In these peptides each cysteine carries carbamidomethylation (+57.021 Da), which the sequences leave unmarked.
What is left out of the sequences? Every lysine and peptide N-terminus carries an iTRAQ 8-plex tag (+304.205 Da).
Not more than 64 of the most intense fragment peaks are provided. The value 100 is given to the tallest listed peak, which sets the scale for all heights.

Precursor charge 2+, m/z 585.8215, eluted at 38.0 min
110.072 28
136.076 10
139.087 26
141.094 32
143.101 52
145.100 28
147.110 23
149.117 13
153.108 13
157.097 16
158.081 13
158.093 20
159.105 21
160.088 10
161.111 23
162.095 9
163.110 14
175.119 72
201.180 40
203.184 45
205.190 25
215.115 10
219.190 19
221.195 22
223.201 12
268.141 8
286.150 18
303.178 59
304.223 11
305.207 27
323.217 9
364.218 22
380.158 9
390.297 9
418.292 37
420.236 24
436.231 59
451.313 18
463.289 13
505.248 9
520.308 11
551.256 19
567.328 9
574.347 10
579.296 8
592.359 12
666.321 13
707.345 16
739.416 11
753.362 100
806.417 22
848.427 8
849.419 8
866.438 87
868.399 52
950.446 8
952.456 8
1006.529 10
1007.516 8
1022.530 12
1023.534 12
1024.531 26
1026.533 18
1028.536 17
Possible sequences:
1) ISSFEQR, probability 99%
Mods: only the fixed ones; Error: -5.4 ppm; Intensity explained: 26%; Backbone bonds with an ion: 6 of 6; Measured neutral mass: 1169.628 Da; Stretches of unproven order: none
Matched peaks:
- 158.093: y(1)-NH3
- 175.119: y(1)
- 286.150: y(2)-NH3
- 303.178: y(2)
- 390.297: a(1)
- 418.292: b(1)
- 574.347: b(3)-H2O
- 579.296: y(4)
- 592.359: b(3)
- 666.321: y(5)
- 739.416: b(4)
- 753.362: y(6)

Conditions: Biological source: Sus scrofa domesticus. Muscle lysed in SDS/urea buffer with PMSF, reduced with TCEP, alkylated with iodoacetamide, trypsin digested, iTRAQ 8-plex labelled, pooled and fractionated; nano-LC-MS/MS on an Orbitrap instrument. Sample conditions: run type: fraction series; strain: Duroc x Landrace x Large White crossbred; material: longissimus dorsi skeletal muscle; multiplexed diets: control (1.31% lysine), lysine deficiency (0.83% lysine), lysine rescue, pooled reference; fraction: 14. Enzyme used for proteolysis: trypsin. Tandem mass spectra were obtained on Orbitrap Fusion by means of HCD fragmentation.